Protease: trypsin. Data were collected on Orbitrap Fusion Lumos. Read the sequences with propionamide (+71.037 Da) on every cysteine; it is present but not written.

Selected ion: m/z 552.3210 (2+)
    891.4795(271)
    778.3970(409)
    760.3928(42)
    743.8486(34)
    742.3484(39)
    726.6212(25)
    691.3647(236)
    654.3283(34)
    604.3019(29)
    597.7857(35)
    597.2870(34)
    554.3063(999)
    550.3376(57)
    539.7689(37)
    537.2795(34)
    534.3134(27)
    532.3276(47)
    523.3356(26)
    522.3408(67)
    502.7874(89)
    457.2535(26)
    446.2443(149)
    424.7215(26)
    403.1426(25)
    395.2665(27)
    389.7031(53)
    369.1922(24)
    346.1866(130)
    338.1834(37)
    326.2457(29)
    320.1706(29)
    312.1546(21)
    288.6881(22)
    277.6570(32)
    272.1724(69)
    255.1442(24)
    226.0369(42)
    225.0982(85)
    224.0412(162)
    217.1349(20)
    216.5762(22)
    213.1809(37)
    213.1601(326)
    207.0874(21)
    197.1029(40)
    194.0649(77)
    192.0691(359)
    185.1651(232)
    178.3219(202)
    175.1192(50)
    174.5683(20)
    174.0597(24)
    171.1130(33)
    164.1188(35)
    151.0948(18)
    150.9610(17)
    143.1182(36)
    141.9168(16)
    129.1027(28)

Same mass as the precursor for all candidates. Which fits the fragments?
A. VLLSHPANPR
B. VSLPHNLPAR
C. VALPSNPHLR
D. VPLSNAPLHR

Which one? A, VLLSHPANPR. Tally of matched b and y ions: 15 for A, 3 for B, 3 for C and 2 for D.

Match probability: 0.99
Ion assignments:
175.12	y1+
185.17	a2+
197.10	int SH-CO
207.09	int SH-H2O
213.16	b2+
225.10	int SH
255.14	y2-NH3+
272.17	y2+
277.66	y5++
320.17	int LSH-H2O
326.25	b3+
338.18	int LSH
346.19	y6++
369.19	y3-NH3+
389.70	y7++
395.27	b4-H2O+
446.24	y8++
457.25	y4+
502.79	y9++
522.34	a5+
532.33	b5-H2O+
537.28	y5-NH3+
550.34	b5+
554.31	y5+
691.36	y6+
760.39	y7-H2O+
778.40	y7+
891.48	y8+